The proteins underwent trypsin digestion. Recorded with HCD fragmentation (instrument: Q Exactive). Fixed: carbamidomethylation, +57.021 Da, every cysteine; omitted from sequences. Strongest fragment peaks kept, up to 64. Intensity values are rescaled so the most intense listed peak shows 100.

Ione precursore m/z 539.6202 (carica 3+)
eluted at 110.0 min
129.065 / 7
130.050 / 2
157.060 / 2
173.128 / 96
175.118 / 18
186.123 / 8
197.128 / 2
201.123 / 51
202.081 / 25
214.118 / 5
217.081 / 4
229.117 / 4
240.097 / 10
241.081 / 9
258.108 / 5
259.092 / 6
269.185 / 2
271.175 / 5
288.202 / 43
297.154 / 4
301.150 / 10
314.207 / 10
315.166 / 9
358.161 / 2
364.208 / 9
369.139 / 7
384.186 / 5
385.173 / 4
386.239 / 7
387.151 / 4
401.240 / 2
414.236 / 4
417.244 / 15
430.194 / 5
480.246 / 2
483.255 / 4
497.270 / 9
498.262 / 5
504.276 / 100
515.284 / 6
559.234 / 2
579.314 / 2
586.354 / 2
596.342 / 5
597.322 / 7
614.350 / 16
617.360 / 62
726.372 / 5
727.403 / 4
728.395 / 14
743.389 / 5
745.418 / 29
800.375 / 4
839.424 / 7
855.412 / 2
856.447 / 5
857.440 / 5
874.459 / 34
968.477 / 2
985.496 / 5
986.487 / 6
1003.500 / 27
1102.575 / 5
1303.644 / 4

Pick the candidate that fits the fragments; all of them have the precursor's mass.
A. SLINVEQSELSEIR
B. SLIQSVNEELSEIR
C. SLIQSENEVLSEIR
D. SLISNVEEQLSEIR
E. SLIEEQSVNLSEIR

D
Matching b and y ions: 8 for A, 8 for B, 8 for C, 16 for D and 8 for E.

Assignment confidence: 99%
Fragment matches:
173.128,a2+
175.118,y1+
186.123,internal NV-CO
201.123,b2+
202.081,internal SN
214.118,internal NV
217.081,internal SE
229.117,internal VE
240.097,internal EQ-H2O
241.081,internal EE-H2O
258.108,internal EQ
259.092,internal EE
271.175,y2-NH3+
288.202,y2+
297.154,internal ISN-H2O
301.150,internal SNV
314.207,b3+
315.166,internal ISN
358.161,internal VEE
364.208,y6-H2O++
369.139,internal EEQ-H2O
387.151,internal EEQ
401.240,b4+
414.236,internal ISNV
417.244,y3+
430.194,internal SNVE
497.270,b5-H2O+
504.276,y4+
515.284,b5+
586.354,a6+
596.342,b6-H2O+
597.322,b6-NH3+
614.350,b6+
617.360,y5+
726.372,b7-NH3+
727.403,y6-H2O+
728.395,y6-NH3+
743.389,b7+
745.418,y6+
855.412,b8-NH3+
856.447,y7-H2O+
857.440,y7-NH3+
874.459,y7+
985.496,y8-H2O+
1003.500,y8+
1102.575,y9+
1303.644,y11+